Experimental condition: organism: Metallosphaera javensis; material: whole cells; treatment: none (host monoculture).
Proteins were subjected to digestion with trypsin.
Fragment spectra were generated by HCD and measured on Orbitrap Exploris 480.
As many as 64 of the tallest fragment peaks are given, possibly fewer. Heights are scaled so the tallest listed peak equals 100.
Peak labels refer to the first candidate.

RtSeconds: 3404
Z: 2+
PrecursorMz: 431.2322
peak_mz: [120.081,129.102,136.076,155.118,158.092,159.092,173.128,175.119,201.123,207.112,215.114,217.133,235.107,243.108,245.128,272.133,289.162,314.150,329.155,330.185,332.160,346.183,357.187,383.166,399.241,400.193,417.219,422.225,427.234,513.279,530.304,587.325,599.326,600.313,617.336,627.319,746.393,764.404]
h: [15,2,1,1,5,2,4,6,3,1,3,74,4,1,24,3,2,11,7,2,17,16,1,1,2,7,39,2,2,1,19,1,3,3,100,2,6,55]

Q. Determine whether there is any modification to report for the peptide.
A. No, nothing to report.

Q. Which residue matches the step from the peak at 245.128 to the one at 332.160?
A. A difference of 87.032 is observed; it matches serine (S), residue mass 87.032.

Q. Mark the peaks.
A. 120.081 imm F, 158.092 y1-NH3, 173.128 internal-SI-CO, 175.119 y1, 201.123 internal-SI, 207.112 internal-FS-CO, 215.114 y2-NH3, 217.133 a2, 235.107 internal-FS, 243.108 internal-AGGG, 245.128 b2, 272.133 y3-NH3, 289.162 y3, 314.150 b3-H2O, 329.155 y4-NH3, 332.160 b3, 346.183 y4, 400.193 y5-NH3, 417.219 y5, 422.225 p-H2O^2+, 427.234 b4-H2O, 513.279 y6-NH3, 530.304 y6, 599.326 y7-H2O, 600.313 y7-NH3, 617.336 y7, 746.393 y8-H2O, 764.404 y8

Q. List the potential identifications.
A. {"PFSIAGGGR": 0.99}

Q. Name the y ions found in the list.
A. y1, y3, y4, y5, y6, y7 and y8.

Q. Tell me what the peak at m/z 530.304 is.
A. For m/z 530.304, the assignment is y6: the last 6 residues (IAGGGR), charge 1+.

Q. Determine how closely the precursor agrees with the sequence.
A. A theoretical m/z of 431.2325 puts the error at -0.7 ppm.